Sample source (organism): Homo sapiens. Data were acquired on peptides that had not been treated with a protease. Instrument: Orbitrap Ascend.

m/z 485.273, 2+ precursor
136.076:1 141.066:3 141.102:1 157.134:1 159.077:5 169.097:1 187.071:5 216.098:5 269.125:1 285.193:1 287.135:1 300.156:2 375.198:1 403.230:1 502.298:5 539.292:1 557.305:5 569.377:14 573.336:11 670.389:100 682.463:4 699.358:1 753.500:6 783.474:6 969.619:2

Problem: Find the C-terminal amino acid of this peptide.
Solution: Leucine or isoleucine (L/I)

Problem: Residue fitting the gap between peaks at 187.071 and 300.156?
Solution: The separation is 113.085, consistent with leucine or isoleucine (L/I) at residue mass 113.084.

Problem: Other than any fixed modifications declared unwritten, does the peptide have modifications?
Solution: Negative.

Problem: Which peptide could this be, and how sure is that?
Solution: GELPAVRDL 99%

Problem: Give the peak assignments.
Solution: y3 = 403.230, y4 = 502.298, y5 = 573.336, y6 = 670.389, y7 = 783.474, b2 = 187.071, b3 = 300.156, a2 = 159.077, int PA-CO = 141.102, int PA = 169.097, int PAVRD = 539.292
Looks chimeric with: NTALPLALR [z=2] - b2 = 216.098, b3 = 287.135, y5 = 569.377, y6 = 682.463, y7 = 753.500